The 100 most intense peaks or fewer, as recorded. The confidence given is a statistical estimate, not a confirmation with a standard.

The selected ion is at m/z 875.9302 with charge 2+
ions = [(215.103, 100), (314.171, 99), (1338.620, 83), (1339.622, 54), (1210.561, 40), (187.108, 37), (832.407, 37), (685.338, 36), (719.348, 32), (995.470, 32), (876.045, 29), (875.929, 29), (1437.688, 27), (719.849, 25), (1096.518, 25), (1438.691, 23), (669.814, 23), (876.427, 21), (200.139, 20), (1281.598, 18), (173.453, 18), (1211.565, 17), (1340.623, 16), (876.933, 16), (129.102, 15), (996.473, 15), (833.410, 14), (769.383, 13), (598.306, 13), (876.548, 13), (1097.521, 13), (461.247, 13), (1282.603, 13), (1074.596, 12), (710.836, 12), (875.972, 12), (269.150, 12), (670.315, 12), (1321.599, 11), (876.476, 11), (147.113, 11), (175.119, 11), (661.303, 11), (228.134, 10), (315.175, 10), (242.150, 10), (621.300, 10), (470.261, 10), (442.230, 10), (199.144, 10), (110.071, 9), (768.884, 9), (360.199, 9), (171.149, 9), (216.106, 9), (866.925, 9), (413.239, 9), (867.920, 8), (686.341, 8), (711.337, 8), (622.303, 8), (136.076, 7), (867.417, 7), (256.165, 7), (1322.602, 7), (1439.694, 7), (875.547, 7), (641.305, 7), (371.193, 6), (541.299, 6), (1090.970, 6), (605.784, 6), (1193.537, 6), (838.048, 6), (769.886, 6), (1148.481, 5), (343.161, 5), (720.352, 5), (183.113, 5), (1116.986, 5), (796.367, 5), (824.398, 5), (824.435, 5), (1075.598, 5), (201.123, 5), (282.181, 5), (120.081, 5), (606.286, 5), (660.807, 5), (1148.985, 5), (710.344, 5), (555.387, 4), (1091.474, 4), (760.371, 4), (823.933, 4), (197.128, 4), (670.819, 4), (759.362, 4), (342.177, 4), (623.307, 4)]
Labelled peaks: 110.071 imm H, 120.081 imm F, 136.076 imm Y, 171.149 VV-CO internal, 175.119 y1, 187.108 a2, 199.144 VV internal, 215.103 b2, 216.106 b2 13C, 228.134 VGA internal, 256.165 VVG internal, 314.171 b3, 315.175 b3 13C, 342.177 VGAN internal, 360.199 y3, 413.239 b4, 461.247 y4, 470.261 b5, 541.299 b6, 598.306 y5, 605.784 y10++, 606.286 y10++ 13C, 641.305 y11++, 660.807 y12-H2O++, 661.303 y12-NH3++, 669.814 y12++, 670.315 y12++ 13C, 670.819 y12++ 13C2, 685.338 y6, 686.341 y6 13C, 710.344 y13-H2O++, 710.836 y13-NH3++, 711.337 y13-NH3++ 13C, 719.348 y13++, 719.849 y13++ 13C, 720.352 y13++ 13C2, 760.371 y14-NH3++, 768.884 y14++, 769.383 y14++ 13C, 769.886 y14++ 13C2, 832.407 y7, 833.410 y7 13C, 866.925 prec-H2O++, 875.929 prec++, 876.427 prec++ 13C, 876.933 prec++ 13C2, 995.470 y8, 996.473 y8 13C, 1096.518 y9, 1097.521 y9 13C, 1193.537 y10-NH3, 1210.561 y10, 1211.565 y10 13C, 1281.598 y11, 1282.603 y11 13C, 1321.599 y12-NH3, 1322.602 y12-NH3 13C, 1338.620 y12, 1339.622 y12 13C, 1340.623 y12 13C2, 1437.688 y13, 1438.691 y13 13C, 1439.694 y13 13C2
Putative peptide: DVVVGANTYFSHTNAR, probability 99%
Calculated mass: 1749.8434 Da; Mass error: +1.4 ppm; Share of listed intensity explained: 79%; Bonds covered: 13 of 15; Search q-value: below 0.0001; From protein: Selenocysteine binding receptor (SMUL_2905, A0AA86AQZ5); Position in protein: 53-68; Protein's organism: Sulfurospirillum multivorans; Observed mass: 1749.846 Da

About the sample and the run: Species listed for the study: Sulfurospirillum multivorans and Sulfurospirillum cavolei NBRC 109482. Experimental condition: material: cells; extract: crude extract, short SDS gel cleanup. Peptides were generated by digestion with trypsin. Data were collected with HCD fragmentation on Orbitrap Fusion.